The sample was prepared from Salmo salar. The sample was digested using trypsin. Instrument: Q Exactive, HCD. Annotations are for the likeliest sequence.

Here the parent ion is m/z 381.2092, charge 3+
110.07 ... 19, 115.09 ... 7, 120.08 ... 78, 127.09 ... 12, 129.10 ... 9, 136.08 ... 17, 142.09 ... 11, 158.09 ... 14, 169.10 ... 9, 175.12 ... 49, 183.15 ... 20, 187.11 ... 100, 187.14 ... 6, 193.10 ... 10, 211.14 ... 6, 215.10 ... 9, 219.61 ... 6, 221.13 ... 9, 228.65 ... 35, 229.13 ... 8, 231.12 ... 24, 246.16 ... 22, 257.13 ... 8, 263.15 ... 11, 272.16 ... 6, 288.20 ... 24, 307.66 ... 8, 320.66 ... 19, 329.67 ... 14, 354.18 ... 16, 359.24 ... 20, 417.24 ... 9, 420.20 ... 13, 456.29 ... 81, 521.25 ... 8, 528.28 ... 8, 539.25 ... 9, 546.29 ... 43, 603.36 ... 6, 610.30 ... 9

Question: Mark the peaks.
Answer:
175.12 → y_1
246.16 → y_2
359.24 → y_3
456.29 → y_4
228.65 → y_4²⁺
603.36 → y_5
219.61 → b_4²⁺
539.25 → b_5
158.09 → y_1-NH3
229.13 → y_2-NH3
420.20 → b_4-H2O
521.25 → b_5-H2O
183.15 → int. PI-CO
211.14 → int. PI
110.07 → Imm-H
120.08 → Imm-F

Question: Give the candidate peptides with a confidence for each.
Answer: DGKHTFPIAR, probability 99%

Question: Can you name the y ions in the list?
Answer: y1, y2, y3, y4 and y5.